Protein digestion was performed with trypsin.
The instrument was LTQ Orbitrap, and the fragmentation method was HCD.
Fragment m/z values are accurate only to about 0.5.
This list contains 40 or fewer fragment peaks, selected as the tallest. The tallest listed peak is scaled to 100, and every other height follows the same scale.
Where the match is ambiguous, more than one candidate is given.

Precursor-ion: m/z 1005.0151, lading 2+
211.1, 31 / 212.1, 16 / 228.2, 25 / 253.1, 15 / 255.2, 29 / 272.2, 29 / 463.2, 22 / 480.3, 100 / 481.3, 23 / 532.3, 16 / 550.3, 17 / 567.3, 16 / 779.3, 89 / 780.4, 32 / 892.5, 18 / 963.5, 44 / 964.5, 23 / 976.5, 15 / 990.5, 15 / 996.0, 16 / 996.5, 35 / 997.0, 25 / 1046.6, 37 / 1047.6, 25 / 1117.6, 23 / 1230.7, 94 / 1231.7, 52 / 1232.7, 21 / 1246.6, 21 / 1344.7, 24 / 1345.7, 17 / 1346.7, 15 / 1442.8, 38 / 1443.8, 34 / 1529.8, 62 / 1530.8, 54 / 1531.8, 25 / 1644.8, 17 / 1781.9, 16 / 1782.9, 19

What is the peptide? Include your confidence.
ARHDSPDLAPNVTYSLPR
Match probability: 0.99

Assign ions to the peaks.
b2-NH3 (211.1); b2 (228.2); y2-NH3 (255.2); y2 (272.2); b4-NH3 (463.2); b4 (480.3); b4 isotope (481.3); b5-NH3 (550.3); b5 (567.3); b7 (779.3); b7 isotope (780.4); b8 (892.5); b9 (963.5); b9 isotope (964.5); precursor-H2O^2 (996.0); precursor-NH3^2 (997.0); y9 (1046.6); y9 isotope (1047.6); y10 (1117.6); y11 (1230.7); y11 isotope (1231.7); y12 (1345.7); y12 isotope (1346.7); y13 (1442.8); y13 isotope (1443.8); y14 (1529.8); y14 isotope (1530.8); y15 (1644.8); y16 (1781.9); y16 isotope (1782.9)

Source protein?
BUD13 homolog (BUD13, Q9BRD0), residues 267 to 284.

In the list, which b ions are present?
b2, b4, b5, b7, b8 and b9.

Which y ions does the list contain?
y2, y9, y10, y11, y12, y13, y14, y15 and y16.

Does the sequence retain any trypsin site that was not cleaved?
Missed cleavages: 1; C-terminal to R2.